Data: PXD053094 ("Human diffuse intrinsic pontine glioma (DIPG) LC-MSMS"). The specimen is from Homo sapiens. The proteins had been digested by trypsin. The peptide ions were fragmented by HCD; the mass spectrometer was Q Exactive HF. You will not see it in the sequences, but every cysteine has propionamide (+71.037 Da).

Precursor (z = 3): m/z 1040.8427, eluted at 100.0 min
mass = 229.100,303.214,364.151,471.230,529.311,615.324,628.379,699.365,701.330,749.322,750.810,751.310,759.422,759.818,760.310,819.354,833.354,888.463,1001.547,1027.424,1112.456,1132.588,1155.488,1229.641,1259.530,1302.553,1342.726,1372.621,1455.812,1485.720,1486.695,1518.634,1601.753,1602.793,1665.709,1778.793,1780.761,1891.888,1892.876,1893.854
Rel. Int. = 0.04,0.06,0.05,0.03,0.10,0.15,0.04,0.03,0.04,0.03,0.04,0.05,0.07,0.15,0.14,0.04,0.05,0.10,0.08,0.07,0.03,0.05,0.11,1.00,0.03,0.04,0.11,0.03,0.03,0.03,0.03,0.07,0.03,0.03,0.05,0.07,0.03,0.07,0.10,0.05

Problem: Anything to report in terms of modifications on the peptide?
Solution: The answer is no.

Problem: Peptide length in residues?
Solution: 26 residues.

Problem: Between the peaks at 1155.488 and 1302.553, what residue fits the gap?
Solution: Here the gap is 147.065, a match for phenylalanine (F) with its residue mass of 147.068.

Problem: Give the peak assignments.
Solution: 303.214 is y2 +KR, 529.311 is y4 +PE, 628.379 is y5 +V, 759.422 is y6 +M, 888.463 is y7 +E, 1001.547 is y8 +L, 1132.588 is y9 +M, 1229.641 is y10 +P, 615.324 is y10++, 1342.726 is y11 +I, 1455.812 is y12 +L, 1027.424 is b9, 1155.488 is b10 +Q, 1302.553 is b11 +F, 1518.634 is b13 +TD, 759.818 is b13++, 1665.709 is b14 +F, 833.354 is b14++, 1778.793 is b15 +L, 750.810 is b13-H2O++, 751.310 is b13-NH3++, 229.100 is int(PM), 364.151 is int(FTD), 471.230 is int(PMLE)

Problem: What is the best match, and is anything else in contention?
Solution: YGWPHEDAAQFTDFLIPMLEMVPEKR (prob. 0.99)

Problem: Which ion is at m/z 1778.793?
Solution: Identity of m/z 1778.793: b15 - the first 15 residues (YGWPHEDAAQFTDFL), charge 1+.

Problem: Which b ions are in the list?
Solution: b9, b10, b11, b13, b14 and b15.